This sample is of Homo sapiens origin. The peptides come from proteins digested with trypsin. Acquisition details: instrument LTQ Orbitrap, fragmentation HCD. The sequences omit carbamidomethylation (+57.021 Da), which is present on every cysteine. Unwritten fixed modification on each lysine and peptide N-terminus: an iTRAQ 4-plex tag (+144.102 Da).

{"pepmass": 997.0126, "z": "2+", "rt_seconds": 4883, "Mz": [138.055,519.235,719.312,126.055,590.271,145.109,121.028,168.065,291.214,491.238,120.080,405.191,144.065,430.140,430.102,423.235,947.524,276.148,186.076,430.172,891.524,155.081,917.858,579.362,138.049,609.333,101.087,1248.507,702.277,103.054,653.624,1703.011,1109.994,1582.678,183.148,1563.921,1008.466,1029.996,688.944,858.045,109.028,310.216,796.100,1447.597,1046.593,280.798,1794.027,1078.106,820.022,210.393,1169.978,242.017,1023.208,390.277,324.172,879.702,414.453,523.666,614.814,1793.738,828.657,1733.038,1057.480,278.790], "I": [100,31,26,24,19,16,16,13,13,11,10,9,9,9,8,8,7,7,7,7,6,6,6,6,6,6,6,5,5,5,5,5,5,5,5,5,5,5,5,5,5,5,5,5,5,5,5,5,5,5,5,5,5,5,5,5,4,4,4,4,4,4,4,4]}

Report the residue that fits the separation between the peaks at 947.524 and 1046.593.
That is a gap of 99.069, so it matches valine (V) (residue mass 99.068).

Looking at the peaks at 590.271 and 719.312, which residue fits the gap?
The match is glutamate (E): gap 129.041, residue mass 129.043.

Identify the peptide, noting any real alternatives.
MENAELDVPIQSVFTR
Posterior probability: 0.99

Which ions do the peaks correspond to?
120.080: F immonium; 145.109: intact tag; 276.148: b1; 405.191: b2; 423.235: y3; 491.238: a3; 519.235: b3; 590.271: b4; 609.333: y5; 702.277: b5-NH3; 719.312: b5; 947.524: y8; 1046.593: y9

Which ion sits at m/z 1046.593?
m/z 1046.593 is labelled y9, which refers to the last 9 residues (VPIQSVFTR), charge 1+.